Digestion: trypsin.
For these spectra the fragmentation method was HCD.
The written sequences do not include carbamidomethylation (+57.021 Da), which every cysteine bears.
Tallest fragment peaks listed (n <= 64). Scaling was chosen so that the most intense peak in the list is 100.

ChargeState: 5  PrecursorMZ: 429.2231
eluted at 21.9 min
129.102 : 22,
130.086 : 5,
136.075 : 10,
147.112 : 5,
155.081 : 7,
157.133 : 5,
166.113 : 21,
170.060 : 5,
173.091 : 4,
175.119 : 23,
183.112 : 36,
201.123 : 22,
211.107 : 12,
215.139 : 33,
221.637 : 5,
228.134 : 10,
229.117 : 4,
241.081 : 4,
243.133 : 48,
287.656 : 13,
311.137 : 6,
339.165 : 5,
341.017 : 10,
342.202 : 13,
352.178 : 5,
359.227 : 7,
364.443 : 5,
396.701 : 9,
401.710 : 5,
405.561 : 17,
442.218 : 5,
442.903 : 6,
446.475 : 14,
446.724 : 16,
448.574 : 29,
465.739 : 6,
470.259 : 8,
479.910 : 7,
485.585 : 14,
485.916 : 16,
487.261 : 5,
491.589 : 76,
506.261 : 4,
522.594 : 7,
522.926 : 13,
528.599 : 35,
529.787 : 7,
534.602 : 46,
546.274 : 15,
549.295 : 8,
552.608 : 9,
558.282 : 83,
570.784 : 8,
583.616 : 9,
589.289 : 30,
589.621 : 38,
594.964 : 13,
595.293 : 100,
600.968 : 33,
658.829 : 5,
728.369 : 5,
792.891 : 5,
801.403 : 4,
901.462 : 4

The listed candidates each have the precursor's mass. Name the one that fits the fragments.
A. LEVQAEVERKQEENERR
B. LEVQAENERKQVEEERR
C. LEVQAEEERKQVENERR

Answer: C
Count of matched b and y ions: 12 for A, 10 for B and 17 for C.

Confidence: near certain
Peak labels: [(175.119, "y_1"), (166.113, "y_2(2+)"), (287.656, "y_4(2+)"), (352.178, "y_5(2+)"), (401.710, "y_6(2+)"), (465.739, "y_7(2+)"), (529.787, "y_8(2+)"), (405.561, "y_9(3+)"), (448.574, "y_10(3+)"), (491.589, "y_11(3+)"), (801.403, "y_12(2+)"), (534.602, "y_12(3+)"), (558.282, "y_13(3+)"), (600.968, "y_14(3+)"), (243.133, "b_2"), (342.202, "b_3"), (470.259, "b_4"), (728.369, "y_11-NH3(2+)"), (792.891, "y_12-NH3(2+)"), (215.139, "a_2"), (201.123, "int EV-CO"), (211.107, "int EV-H2O"), (228.134, "int VQ"), (229.117, "int EV")]